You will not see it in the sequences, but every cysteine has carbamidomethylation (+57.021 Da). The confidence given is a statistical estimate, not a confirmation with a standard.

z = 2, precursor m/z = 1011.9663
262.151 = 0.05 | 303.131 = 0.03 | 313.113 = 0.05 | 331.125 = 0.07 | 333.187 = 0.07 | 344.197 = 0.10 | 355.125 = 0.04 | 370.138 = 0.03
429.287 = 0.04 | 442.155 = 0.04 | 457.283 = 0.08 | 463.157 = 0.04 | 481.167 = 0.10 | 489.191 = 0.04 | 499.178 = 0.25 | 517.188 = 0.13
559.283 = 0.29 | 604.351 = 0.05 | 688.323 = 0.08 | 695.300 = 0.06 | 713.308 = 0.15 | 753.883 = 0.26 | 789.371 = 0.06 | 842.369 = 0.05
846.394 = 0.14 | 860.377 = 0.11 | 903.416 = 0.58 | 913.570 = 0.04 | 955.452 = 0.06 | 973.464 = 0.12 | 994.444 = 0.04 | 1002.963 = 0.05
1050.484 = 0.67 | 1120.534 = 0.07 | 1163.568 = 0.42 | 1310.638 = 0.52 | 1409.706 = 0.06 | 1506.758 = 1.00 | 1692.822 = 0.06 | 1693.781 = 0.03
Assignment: GSGEGEPVFLFGGTEPEASR (confidence 0.90)
Chemical formula: C88H131N23O32; Error: -7.4 ppm; Share of listed intensity explained: 94%; Bonds covered: 13 of 19; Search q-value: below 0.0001; Protein's organism: Myxococcus xanthus; Precursor neutral mass: 2021.918 Da
What each peak is:
1506.758,y14
1050.484,y10
903.416,y9
1310.638,y12
1163.568,y11
559.283,y5
753.883,y14++
499.178,b6-H2O
713.308,b8
846.394,y8
517.188,b6
973.464,b10
860.377,b9
344.197,int PVF
688.323,y6
457.283,int PVFL
331.125,b4
1120.534,b11
333.187,y3
695.300,b8-H2O
1409.706,y13
1692.822,y16
789.371,y7
955.452,b10-H2O
604.351,int PVFLF
842.369,b9-H2O
262.151,y2
313.113,b4-H2O
1002.963,precursor-H2O++
489.191,a6
303.131,a4
370.138,b5-H2O

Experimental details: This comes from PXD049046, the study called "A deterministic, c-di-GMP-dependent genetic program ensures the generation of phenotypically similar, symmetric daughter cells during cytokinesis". The sample comes from Myxococcus xanthus. Experimental condition: material: cells; treatment: biotin 100 µM and cephalexin 35 µg/ml; time: 4 h; medium: 1% CTT liquid medium; extract: streptavidin enrichment of biotinylated proteins, on-bead tryptic digest. The proteins were cleaved with trypsin. How were the spectra acquired? On Orbitrap Exploris 480, using HCD.